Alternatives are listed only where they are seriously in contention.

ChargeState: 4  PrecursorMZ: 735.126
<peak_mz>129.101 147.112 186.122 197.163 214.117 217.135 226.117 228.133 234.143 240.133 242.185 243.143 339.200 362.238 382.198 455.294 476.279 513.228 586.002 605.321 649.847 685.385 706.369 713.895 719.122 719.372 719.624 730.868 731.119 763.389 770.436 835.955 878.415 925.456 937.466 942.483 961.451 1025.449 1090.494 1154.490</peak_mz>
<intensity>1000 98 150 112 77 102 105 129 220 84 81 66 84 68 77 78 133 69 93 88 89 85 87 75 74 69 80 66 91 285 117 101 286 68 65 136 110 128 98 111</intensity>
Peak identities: y1-18 at 129.101, y1 at 147.112, int. NV-28 at 186.122, int. NV at 214.117, int. LN at 228.133, y2 at 234.143, b2 at 242.185, int. NK at 243.143, b3-17 at 339.200, y3 at 362.238, y7^2 at 382.198, b4 at 455.294, y4 at 476.279, y9^2 at 513.228, y5 at 605.321, b11^2 at 649.847, b6 at 685.385, y6 at 706.369, b12^2 at 713.895, p-64^4 at 719.122, p-64^4 13C at 719.372, p-64^4 13C2 at 719.624, p-17^4 at 730.868, p-17^4 13C at 731.119, y7 at 763.389, b13^2 at 770.436, b14^2 at 835.955, y8 at 878.415, b8-17 at 925.456, b8 at 942.483, y9-64 at 961.451, y9 at 1025.449, y10-64 at 1090.494, y10 at 1154.490
Candidate sequences:
1) KLNVTEQEKIDKLMIEM(ox)DGTENKSK [99%]
Mods: oxidation on M17
Monoisotopic mass: 2936.4835 Da
Bond coverage: 18 of 24
Observed mass: 2936.475 Da
Order not fixed by the main ion series: K1-L2, N3-V4, T5-E6, Q7-E8, K9-D11

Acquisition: The sample was prepared from Homo sapiens. Digestion: trypsin. Ion dissociation was performed by HCD.